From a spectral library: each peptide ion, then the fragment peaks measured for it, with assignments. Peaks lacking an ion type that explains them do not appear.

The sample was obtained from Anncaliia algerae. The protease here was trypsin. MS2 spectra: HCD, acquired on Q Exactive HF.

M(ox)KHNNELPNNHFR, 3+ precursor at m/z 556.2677
{110.071, 15} [imm. H]
{175.119, 17} [y1]
{322.187, 13} [y2]
{385.667, 17} [b6 2+]
{392.694, 44} [y6 2+]
{442.213, 15} [b7 2+]
{459.246, 9} [y3]
{573.287, 13} [y4]
{687.327, 23} [y5]
{767.356, 16} [y6-NH3]
{770.321, 10} [b6]
{784.384, 100} [y6]
Reliability: high, 98%